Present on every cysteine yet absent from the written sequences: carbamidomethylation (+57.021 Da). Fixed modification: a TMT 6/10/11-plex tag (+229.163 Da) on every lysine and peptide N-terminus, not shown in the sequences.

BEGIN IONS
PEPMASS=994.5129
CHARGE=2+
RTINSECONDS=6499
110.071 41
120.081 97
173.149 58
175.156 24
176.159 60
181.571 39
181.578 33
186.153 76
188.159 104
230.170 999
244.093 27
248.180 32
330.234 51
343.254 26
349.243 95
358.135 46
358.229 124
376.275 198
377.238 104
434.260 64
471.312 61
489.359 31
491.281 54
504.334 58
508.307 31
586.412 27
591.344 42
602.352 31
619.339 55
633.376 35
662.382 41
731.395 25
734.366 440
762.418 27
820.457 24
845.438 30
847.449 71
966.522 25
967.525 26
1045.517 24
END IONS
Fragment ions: 376.275 y1 +K, 504.334 y2 +Q, 633.376 y3 +E, 762.418 y4 +E, 377.238 b1 +F, 434.260 b2 +G, 491.281 b3 +G, 619.339 b4 +Q, 734.366 b5 +D, 847.449 b6 +I, 349.243 a1, 591.344 a4, 358.135 internal GGQD, 120.081 imm F, 230.170 tag ion
Sequence: FGGQDIFMTEEQK
Confidence: secure, 99%
Mods: only the fixed ones; Monoisotopic mass: 1987.0127 Da; Precursor mass error: -0.7 ppm; Intensity explained: 69%; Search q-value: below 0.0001; Neutral mass: 1987.011 Da

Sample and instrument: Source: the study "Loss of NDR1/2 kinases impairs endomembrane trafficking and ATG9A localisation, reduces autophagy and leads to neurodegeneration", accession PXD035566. The biological source of the sample is Mus musculus. Sample conditions: strain: C57BL/6J background; material: hippocampus; time: postnatal day 20; extract: total proteome (phospho-enrichment flow-through), high-pH reversed-phase fraction; tmt mix: 5 control and 5 Ndr1/2 double knockout hippocampi; fraction: high-pH fraction 4. Proteins were cut into peptides with trypsin. The instrument was Orbitrap Eclipse, and the fragmentation method was HCD.